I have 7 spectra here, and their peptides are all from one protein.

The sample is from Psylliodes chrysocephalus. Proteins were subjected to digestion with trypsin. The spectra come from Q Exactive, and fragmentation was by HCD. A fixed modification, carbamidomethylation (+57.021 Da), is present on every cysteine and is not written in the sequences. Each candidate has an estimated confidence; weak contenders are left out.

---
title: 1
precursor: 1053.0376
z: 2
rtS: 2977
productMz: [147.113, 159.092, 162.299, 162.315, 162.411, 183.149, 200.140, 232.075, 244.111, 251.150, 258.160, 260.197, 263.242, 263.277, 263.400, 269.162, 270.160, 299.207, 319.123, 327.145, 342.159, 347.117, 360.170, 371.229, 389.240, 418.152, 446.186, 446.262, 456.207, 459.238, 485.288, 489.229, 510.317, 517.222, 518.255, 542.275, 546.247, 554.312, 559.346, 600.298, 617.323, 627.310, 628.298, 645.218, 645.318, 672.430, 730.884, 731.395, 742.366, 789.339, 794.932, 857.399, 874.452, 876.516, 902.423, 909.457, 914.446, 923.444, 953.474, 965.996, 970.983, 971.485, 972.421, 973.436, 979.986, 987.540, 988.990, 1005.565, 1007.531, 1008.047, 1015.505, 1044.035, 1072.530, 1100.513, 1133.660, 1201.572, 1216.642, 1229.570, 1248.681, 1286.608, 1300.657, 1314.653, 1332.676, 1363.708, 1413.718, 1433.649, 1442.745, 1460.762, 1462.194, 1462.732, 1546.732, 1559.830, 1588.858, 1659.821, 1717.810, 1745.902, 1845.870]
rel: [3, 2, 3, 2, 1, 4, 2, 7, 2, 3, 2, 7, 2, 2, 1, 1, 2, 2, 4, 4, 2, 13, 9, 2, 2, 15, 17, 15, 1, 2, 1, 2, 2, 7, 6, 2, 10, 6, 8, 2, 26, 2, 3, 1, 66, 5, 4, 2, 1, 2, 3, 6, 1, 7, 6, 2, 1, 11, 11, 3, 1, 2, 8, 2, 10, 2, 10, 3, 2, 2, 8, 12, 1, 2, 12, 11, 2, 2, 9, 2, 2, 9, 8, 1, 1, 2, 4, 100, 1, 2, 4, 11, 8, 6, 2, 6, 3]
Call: KACWVPDDKEGFLLGEIK
Probability correct: 99%
Assigned peaks: 147.113 y1; 260.197 y2; 389.240 y3; 446.262 y4; 559.346 y5; 672.430 y6; 876.516 y8; 1005.565 y9; 1133.660 y10; 1248.681 y11; 1363.708 y12; 1460.762 y13; 730.884 y13++; 1559.830 y14; 1745.902 y15; 953.474 y16++; 988.990 y17++; 200.140 b2; 360.170 b3; 546.247 b4; 645.318 b5; 742.366 b6; 857.399 b7; 972.421 b8; 1100.513 b9; 1229.570 b10; 1433.649 b12; 1546.732 b13; 1659.821 b14; 1845.870 b16; 923.444 b16++; 979.986 b17++; 371.229 y3-H2O; 987.540 y9-H2O; 1442.745 y13-H2O; 342.159 b3-H2O; 627.310 b5-H2O; 628.298 b5-NH3; 914.446 b16-H2O++; 970.983 b17-H2O++; 971.485 b17-NH3++; 518.255 a4; 617.323 a5; 1072.530 a9; 1201.572 a10; 1044.035 p-H2O++; 232.075 AC internal; 319.123 CW-CO internal; 347.117 CW internal; 418.152 ACW internal; 446.186 CWV internal; 456.207 PDDK internal; 517.222 ACWV internal; 159.092 W immonium

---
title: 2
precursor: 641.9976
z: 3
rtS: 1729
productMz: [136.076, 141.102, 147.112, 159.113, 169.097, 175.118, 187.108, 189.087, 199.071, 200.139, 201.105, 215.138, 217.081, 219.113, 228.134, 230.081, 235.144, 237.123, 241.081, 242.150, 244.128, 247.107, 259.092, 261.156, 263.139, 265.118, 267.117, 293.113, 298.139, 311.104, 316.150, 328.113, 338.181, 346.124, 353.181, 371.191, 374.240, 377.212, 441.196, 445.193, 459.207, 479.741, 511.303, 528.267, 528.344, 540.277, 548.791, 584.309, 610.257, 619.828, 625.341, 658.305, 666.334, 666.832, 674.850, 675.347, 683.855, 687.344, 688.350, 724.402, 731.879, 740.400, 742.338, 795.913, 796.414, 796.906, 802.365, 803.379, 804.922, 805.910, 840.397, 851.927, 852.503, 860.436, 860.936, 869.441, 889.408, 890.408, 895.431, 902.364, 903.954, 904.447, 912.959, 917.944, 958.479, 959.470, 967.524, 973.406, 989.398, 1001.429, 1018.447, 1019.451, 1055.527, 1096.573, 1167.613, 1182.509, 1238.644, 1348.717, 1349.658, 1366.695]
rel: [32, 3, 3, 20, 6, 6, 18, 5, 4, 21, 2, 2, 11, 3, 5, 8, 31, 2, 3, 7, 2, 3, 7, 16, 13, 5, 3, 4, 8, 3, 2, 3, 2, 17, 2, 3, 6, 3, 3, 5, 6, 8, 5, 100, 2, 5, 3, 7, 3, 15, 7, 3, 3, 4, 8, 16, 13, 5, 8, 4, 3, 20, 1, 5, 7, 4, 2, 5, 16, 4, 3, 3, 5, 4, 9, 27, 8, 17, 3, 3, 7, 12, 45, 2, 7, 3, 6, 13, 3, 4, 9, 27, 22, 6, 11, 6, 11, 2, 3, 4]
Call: VSEELQAAEDKVNHLNK
Probability correct: 99%
Assigned peaks: 147.112 y1; 261.156 y2; 374.240 y3; 511.303 y4; 625.341 y5; 724.402 y6; 852.503 y7; 967.524 y8; 1096.573 y9; 548.791 y9++; 1167.613 y10; 584.309 y10++; 1238.644 y11; 619.828 y11++; 1366.695 y12; 683.855 y12++; 740.400 y13++; 804.922 y14++; 869.441 y15++; 912.959 y16++; 187.108 b2; 316.150 b3; 445.193 b4; 244.128 y2-NH3; 674.850 y12-H2O++; 675.347 y12-NH3++; 731.879 y13-NH3++; 795.913 y14-H2O++; 796.414 y14-NH3++; 860.436 y15-H2O++; 860.936 y15-NH3++; 903.954 y16-H2O++; 904.447 y16-NH3++; 169.097 b2-H2O; 298.139 b3-H2O; 159.113 a2; 189.087 SE-CO internal; 199.071 SE-H2O internal; 200.139 LN-CO internal; 217.081 SE internal; 228.134 LN internal; 241.081 EE-H2O internal; 242.150 LQ internal; 259.092 EE internal; 328.113 SEE-H2O internal; 346.124 SEE internal; 353.181 ELQ-H2O internal; 371.191 ELQ internal; 459.207 SEEL internal
Probably co-isolated: VYESDFYTTR, 2+, precursor 640.79. Ions: 175.118 y1; 263.139 b2; 377.212 y3; 540.277 y4; 687.344 y5; 889.408 y7; 1018.447 y8

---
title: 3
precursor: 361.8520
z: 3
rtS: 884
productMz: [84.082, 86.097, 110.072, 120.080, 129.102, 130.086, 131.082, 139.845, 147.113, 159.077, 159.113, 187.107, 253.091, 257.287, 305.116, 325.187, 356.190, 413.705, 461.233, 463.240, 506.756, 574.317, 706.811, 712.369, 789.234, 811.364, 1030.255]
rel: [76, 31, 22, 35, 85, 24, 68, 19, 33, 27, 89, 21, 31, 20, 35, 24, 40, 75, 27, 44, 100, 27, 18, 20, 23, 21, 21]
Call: ASVDHLANEK
Probability correct: 99%
Assigned peaks: 147.113 y1; 461.233 y4; 574.317 y5; 356.190 y6++; 413.705 y7++; 463.240 y8++; 506.756 y9++; 159.077 b2; 129.102 y1-H2O; 130.086 y1-NH3; 131.082 a2; 159.113 SV-CO internal; 187.107 SV internal; 253.091 DH internal; 84.082 K-NH3 immonium; 86.097 L/I immonium; 110.072 H immonium

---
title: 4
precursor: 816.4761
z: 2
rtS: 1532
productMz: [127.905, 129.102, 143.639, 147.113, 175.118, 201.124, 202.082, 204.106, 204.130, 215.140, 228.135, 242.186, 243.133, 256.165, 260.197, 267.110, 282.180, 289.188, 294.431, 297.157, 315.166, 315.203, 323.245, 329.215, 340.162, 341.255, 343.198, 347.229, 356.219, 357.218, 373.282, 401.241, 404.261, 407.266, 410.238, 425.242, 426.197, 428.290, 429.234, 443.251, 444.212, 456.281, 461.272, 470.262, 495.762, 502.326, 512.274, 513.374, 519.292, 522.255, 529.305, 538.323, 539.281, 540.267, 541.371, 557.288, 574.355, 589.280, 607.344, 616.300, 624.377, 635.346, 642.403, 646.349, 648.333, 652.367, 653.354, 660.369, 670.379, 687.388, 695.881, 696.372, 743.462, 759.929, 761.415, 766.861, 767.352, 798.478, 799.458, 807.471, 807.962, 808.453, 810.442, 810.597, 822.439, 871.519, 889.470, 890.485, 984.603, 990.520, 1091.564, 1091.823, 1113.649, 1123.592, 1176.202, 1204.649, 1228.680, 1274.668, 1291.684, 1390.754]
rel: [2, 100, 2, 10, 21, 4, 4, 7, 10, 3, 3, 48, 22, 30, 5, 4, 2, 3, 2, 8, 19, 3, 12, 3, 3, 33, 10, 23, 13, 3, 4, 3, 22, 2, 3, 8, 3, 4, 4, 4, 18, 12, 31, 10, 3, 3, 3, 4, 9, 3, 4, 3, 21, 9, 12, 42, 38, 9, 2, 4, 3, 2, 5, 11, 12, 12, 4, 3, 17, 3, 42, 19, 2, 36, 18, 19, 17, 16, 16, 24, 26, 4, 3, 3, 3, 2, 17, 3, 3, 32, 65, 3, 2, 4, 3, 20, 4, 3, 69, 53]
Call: IKVSLTTQLEDTKR
Probability correct: 90%
Assigned peaks: 175.118 y1; 404.261 y3; 519.292 y4; 648.333 y5; 761.415 y6; 889.470 y7; 990.520 y8; 495.762 y8++; 1091.564 y9; 1204.649 y10; 1291.684 y11; 646.349 y11++; 1390.754 y12; 695.881 y12++; 759.929 y13++; 242.186 b2; 341.255 b3; 428.290 b4; 541.371 b5; 743.462 b7; 871.519 b8; 984.603 b9; 1113.649 b10; 1228.680 b11; 1274.668 y11-NH3; 323.245 b3-H2O; 513.374 a5; 807.471 p-H2O++; 807.962 p-NH3++; 201.124 SL internal; 215.140 LT internal; 243.133 LE internal; 315.203 KVS internal; 343.198 TQL internal; 401.241 VSLT internal

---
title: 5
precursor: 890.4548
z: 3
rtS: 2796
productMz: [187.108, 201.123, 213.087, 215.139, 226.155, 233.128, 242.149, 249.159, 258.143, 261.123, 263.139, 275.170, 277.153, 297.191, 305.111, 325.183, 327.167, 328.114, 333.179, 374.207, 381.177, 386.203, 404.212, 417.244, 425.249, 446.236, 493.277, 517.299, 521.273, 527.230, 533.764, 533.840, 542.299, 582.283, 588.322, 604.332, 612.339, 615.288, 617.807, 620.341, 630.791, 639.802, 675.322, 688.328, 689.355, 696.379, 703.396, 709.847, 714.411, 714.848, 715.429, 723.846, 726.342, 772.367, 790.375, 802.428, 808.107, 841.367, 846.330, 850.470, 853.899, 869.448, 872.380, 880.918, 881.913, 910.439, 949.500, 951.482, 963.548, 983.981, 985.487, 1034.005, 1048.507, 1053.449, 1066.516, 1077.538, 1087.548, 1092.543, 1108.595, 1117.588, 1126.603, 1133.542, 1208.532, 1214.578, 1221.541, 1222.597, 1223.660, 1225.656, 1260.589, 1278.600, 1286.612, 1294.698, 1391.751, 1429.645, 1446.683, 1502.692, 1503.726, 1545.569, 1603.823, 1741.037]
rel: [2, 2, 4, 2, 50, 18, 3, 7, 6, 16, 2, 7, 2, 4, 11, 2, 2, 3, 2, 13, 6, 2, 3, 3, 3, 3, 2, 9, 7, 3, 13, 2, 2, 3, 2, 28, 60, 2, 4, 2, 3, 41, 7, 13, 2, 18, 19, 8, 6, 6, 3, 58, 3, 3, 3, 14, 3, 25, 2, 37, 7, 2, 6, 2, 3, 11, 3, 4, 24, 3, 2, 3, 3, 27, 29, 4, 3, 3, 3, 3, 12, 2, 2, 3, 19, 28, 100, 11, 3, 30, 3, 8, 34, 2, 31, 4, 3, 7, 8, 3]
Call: PKPAKQEGDDPDPAPYLFVSLEQK
Probability correct: 99%
Assigned peaks: 275.170 y2; 404.212 y3; 517.299 y4; 604.332 y5; 703.396 y6; 850.470 y7; 963.548 y8; 1126.603 y9; 1223.660 y10; 612.339 y10++; 1294.698 y11; 1391.751 y12; 696.379 y12++; 1603.823 y14; 802.428 y14++; 1222.597 y22++; 226.155 b2; 951.482 b9; 1066.516 b10; 533.764 b10++; 582.283 b11++; 1278.600 b12; 639.802 b12++; 688.328 b13++; 1446.683 b14; 723.846 b14++; 772.367 b15++; 853.899 b16++; 910.439 b17++; 983.981 b18++; 258.143 y2-NH3; 386.203 y3-H2O; 1108.595 y9-H2O; 1048.507 b10-H2O; 1260.589 b12-H2O; 630.791 b12-H2O++; 1429.645 b14-NH3; 714.848 b14-H2O++; 187.108 VS internal; 201.123 SL internal; 213.087 DP internal; 233.128 PY-CO internal; 249.159 YL-CO internal; 261.123 PY internal; 277.153 YL internal; 297.191 KPA internal; 328.114 DDP internal; 374.207 PYL internal; 381.177 PDPA internal; 425.249 PAKQ internal; 521.273 PYLF internal; 542.299 PAPYL internal; 620.341 PYLFV internal

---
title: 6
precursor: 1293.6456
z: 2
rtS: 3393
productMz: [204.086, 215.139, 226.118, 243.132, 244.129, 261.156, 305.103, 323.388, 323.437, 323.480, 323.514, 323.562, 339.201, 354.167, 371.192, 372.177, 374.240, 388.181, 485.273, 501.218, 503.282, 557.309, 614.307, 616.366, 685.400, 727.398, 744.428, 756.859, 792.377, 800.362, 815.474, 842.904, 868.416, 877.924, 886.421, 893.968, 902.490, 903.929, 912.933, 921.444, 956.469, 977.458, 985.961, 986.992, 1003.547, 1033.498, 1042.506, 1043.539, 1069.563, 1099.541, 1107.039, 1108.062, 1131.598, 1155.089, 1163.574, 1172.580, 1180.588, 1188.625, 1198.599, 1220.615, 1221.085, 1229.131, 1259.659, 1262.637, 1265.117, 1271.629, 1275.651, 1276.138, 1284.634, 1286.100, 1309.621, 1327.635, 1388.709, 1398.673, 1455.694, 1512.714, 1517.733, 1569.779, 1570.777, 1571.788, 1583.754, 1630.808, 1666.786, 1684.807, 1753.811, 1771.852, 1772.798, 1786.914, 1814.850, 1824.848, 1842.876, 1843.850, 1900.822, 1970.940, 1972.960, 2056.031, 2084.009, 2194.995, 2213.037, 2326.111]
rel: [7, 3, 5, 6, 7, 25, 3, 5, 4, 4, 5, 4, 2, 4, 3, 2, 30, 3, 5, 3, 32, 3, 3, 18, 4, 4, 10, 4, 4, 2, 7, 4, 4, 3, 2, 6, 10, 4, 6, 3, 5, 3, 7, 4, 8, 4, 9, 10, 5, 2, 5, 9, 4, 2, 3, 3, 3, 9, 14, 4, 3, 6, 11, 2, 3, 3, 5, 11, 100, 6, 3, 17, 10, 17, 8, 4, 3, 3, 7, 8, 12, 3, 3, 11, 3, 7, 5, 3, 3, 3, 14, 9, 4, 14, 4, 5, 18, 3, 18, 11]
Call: ELEELGERLEEAGGATSAQIELNK
Probability correct: 99%
Assigned peaks: 261.156 y2; 374.240 y3; 503.282 y4; 616.366 y5; 744.428 y6; 815.474 y7; 902.490 y8; 1003.547 y9; 1131.598 y11; 1188.625 y12; 1259.659 y13; 1388.709 y14; 1517.733 y15; 1630.808 y16; 1786.914 y17; 893.968 y17++; 1972.960 y19; 986.992 y19++; 1043.539 y20++; 1108.062 y21++; 1172.580 y22++; 1229.131 y23++; 243.132 b2; 372.177 b3; 501.218 b4; 614.307 b5; 800.362 b7; 956.469 b8; 1069.563 b9; 1198.599 b10; 1327.635 b11; 1398.673 b12; 1455.694 b13; 1512.714 b14; 756.859 b14++; 1583.754 b15; 792.377 b15++; 1684.807 b16; 842.904 b16++; 1771.852 b17; 886.421 b17++; 1842.876 b18; 1970.940 b19; 985.961 b19++; 2084.009 b20; 1042.506 b20++; 2213.037 b21; 1107.039 b21++; 2326.111 b22; 1163.574 b22++; 1220.615 b23++; 244.129 y2-NH3; 485.273 y4-H2O; 727.398 y6-NH3; 1099.541 y21-NH3++; 354.167 b3-H2O; 1180.588 b10-H2O; 1309.621 b11-H2O; 1666.786 b16-H2O; 1753.811 b17-H2O; 877.924 b17-NH3++; 1824.848 b18-H2O; 912.933 b18-H2O++; 977.458 b19-NH3++; 1033.498 b20-H2O++; 215.139 a2; 1284.634 p-H2O++; 371.192 QIE internal; 388.181 TSAQ internal

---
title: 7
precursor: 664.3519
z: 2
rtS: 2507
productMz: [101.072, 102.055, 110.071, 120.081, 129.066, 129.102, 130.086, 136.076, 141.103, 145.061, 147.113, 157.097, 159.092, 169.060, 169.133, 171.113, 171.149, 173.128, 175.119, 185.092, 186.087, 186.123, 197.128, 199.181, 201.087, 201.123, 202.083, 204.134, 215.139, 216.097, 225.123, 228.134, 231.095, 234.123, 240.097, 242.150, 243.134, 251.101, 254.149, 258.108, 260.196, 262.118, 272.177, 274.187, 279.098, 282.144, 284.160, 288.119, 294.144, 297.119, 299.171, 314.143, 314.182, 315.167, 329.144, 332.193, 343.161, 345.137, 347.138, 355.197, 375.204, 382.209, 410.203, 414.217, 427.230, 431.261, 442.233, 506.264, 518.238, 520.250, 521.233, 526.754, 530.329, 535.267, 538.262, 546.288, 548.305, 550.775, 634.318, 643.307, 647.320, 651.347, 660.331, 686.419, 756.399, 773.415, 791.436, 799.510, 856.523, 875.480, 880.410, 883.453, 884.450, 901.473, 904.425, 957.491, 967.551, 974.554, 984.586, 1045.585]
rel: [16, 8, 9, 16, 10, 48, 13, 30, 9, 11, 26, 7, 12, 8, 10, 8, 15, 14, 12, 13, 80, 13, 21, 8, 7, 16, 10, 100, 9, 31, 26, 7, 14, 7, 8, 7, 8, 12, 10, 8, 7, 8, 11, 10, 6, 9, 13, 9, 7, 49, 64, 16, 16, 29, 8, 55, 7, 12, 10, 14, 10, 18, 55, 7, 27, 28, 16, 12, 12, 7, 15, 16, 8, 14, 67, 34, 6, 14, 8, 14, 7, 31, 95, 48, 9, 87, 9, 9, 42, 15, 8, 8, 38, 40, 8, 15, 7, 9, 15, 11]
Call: QLGQQLNDVQGK
Probability correct: 99%
Assigned peaks: 147.113 y1; 204.134 y2; 332.193 y3; 431.261 y4; 546.288 y5; 660.331 y6; 773.415 y7; 901.473 y8; 242.150 b2; 299.171 b3; 427.230 b4; 129.102 y1-H2O; 130.086 y1-NH3; 186.123 y2-H2O; 314.182 y3-H2O; 315.167 y3-NH3; 643.307 y6-NH3; 884.450 y8-NH3; 442.233 y8-H2O++; 506.264 y9-H2O++; 535.267 y10-NH3++; 225.123 b2-NH3; 282.144 b3-NH3; 410.203 b4-NH3; 538.262 b5-NH3; 651.347 b6-NH3; 880.410 b8-NH3; 101.072 a1; 171.113 LG internal; 186.087 GQ internal; 228.134 LN internal; 314.143 GQQ internal; 329.144 NDV internal; 343.161 LND internal
Probably co-isolated: SGAEQGIGVELIR, 2+, precursor 664.86. Ions: 145.061 b2; 175.119 y1; 216.097 b3; 345.137 b4; 530.329 y4; 686.419 y6; 856.523 y8; 984.586 y9

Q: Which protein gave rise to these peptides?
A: Myosin heavy chain, muscle (PSYICH_LOCUS1747, A0A9P0CBR1).